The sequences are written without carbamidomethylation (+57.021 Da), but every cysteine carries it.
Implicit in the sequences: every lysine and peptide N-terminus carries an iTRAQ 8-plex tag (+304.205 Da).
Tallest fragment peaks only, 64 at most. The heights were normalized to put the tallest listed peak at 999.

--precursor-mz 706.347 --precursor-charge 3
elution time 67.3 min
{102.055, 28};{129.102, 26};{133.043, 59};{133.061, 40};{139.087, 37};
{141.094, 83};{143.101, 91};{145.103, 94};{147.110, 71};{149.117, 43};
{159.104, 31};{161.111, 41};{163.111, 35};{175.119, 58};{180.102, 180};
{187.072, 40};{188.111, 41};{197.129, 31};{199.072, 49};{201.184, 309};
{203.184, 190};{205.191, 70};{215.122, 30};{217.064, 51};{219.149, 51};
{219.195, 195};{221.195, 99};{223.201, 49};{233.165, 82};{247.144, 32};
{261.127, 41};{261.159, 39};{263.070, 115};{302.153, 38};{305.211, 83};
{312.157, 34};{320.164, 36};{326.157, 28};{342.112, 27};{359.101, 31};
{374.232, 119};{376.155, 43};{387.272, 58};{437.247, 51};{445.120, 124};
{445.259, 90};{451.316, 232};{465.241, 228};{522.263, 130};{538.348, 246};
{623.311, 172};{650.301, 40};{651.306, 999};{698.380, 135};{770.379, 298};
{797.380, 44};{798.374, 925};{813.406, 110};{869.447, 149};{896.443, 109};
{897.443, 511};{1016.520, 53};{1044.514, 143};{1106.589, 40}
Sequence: CGEFVFLM(ox)DCSK - 0.99
Modified residues: oxidation on M8; Backbone bonds with an ion: 10 of 11; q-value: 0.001; Order not shown by the fragments: L7-M8
Annotated peaks: Imm-E = 102.055, Imm-C(cam) = 133.043, int. GE = 187.072, int. FV-28 = 219.149, int. FL-28 = 233.165, int. FV = 247.144, int. LM(ox) = 261.127, int. FL = 261.159, int. M(ox)D = 263.070, whole tag = 305.211, int. LM(ox)D = 376.155, a1 = 437.247, y1 = 451.316, b1 = 465.241, b2 = 522.263, y2 = 538.348, a3 = 623.311, b3 = 651.306, y3 = 698.380, a4 = 770.379, b4 = 798.374, y4 = 813.406, a5 = 869.447, y5-64 = 896.443, b5 = 897.443, a6 = 1016.520, b6 = 1044.514

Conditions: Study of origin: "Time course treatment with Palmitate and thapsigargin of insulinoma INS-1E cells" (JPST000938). The sample was prepared from Rattus rattus. Sample conditions: material: INS-1E insulinoma cells; strain: INS-1E. Enzyme: trypsin. MS/MS on LTQ Orbitrap Velos, fragmentation by HCD.